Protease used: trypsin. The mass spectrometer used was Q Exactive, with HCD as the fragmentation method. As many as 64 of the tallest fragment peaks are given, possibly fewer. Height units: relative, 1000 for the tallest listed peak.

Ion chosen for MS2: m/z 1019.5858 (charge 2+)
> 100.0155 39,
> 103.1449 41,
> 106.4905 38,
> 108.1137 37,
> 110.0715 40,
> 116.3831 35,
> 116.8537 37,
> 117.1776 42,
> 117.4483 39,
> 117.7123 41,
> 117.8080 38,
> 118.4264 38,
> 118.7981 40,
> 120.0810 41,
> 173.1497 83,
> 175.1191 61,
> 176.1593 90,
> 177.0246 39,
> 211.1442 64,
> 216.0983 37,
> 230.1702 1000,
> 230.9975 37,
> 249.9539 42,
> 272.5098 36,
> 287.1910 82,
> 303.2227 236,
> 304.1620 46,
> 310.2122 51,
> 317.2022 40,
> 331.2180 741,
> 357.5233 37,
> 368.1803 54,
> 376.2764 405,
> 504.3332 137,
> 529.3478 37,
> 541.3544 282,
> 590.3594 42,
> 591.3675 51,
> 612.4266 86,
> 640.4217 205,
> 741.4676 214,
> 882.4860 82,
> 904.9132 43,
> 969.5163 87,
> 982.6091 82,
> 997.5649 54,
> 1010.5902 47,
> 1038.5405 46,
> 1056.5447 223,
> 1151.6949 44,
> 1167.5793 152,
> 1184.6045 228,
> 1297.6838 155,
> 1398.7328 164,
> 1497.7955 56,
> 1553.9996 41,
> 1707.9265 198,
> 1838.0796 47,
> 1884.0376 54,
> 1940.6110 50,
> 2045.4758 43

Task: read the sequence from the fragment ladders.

Precursor at m/z 1019.5858 and 2+, hence neutral mass 2037.157 Da.

y series from the C-terminal end, starting value H2O + H+ (19.018):
y1 376.2764: +357.2586 = K(+229.16)
y2 504.3332: +128.0568 = Q
y3 591.3675: +87.0343 = S
y(n) 882.4860: +291.1185 = possibly Q + Y (order not shown)
y(n) 969.5163: +87.0303 = S
y(n) 1056.5447: +87.0284 = S
y(n) 1184.6045: +128.0598 = Q
y(n) 1297.6838: +113.0793 = L/I
y(n) 1398.7328: +101.0490 = T
y(n) 1497.7955: +99.0627 = V
y(n) 1707.9265: +210.1310 = possibly L/I + P (order not shown)
From the last y ion to the whole peptide (MH+): 330.24 = T with the terminal +229.16

b ions read from the N-terminal end; the starting point is a proton (1.007):
b1 331.2180: +330.2107 = T with the terminal +229.16
b3 541.3544: +210.1364 = possibly L/I + P (order not shown)
b4 640.4217: +99.0673 = V
b5 741.4676: +101.0459 = T
b7 982.6091: +241.1415 = possibly L/I + Q (order not shown)

These steps get as far as (+229.16)-T{210.1364}VTLQSS{291.1185}SQK(+229.16), leaving the gaps open. Mass does not tell L from I, so L stands for either.

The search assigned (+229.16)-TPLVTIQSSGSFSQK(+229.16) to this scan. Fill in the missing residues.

210.1364: PL, 210.137 by calculation
291.1185: GSF, 291.122 by calculation
Whole peptide: calculated 2037.151 Da, measured 2037.157.

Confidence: almost certain, 99%
Ions assigned:
230.1702 → tag ion
331.2180 → b1
376.2764 → y1
541.3544 → b3
303.2227 → a1
1184.6045 → y9
1056.5447 → y8
741.4676 → b5
640.4217 → b4
1707.9265 → y14
1398.7328 → y11
1297.6838 → y10
1167.5793 → y9-NH3
504.3332 → y2
969.5163 → y7
612.4266 → a4
982.6091 → b7
882.4860 → y6
211.1442 → int PL
1497.7955 → y12
591.3675 → y3
310.2122 → int PLV
1010.5902 → precursor-H2O^2
1038.5405 → y8-H2O
120.0810 → imm F
216.0983 → int QS